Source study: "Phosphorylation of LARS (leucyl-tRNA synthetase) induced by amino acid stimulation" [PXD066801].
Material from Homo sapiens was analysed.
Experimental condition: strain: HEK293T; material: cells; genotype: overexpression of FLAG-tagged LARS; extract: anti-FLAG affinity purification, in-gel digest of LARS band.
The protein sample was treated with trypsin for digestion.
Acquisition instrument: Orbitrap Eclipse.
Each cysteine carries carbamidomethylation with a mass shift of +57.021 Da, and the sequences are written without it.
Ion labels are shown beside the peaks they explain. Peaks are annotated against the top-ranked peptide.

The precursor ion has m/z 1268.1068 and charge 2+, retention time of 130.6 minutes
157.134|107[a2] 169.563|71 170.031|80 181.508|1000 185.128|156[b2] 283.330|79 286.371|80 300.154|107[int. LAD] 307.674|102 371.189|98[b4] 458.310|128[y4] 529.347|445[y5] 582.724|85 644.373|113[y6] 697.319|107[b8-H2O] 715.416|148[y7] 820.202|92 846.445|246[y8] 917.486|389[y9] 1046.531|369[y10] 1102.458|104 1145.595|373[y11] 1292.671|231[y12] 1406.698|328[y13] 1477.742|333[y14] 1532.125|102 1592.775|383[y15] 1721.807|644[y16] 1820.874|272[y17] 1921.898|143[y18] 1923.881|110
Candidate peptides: {"ALADAGDTVEDANFVEAMADAGILR": 0.99}
Modifications: none
Formula: C107H171N29O40S
Calculated mass: 2534.1959 Da
Error: +1.2 ppm
Explained intensity: 73%
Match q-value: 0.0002
Source protein: Leucine--tRNA ligase, cytoplasmic (LARS1, Q9P2J5)